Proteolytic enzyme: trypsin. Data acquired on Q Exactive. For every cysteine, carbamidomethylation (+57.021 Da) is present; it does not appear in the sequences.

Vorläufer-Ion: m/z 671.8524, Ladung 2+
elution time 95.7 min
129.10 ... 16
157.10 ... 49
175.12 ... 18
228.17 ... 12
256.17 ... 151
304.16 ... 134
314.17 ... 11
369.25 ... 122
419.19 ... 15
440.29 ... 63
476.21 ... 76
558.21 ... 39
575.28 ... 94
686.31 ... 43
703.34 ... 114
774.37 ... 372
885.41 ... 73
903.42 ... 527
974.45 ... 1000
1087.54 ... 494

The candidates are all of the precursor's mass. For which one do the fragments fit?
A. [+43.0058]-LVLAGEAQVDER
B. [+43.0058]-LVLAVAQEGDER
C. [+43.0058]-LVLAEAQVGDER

Pick C, [+43.0058]-LVLAEAQVGDER. Totals of matched b and y ions: 10 for A, 11 for B and 14 for C.

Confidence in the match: probable
Peak identities: 175.12: y1 | 304.16: y2 | 419.19: y3 | 476.21: y4 | 575.28: y5 | 703.34: y6 | 774.37: y7 | 903.42: y8 | 974.45: y9 | 1087.54: y10 | 157.10: b1 | 256.17: b2 | 369.25: b3 | 440.29: b4 | 686.31: y6-NH3 | 885.41: y8-H2O | 129.10: a1 | 228.17: a2 | 314.17: internal LAE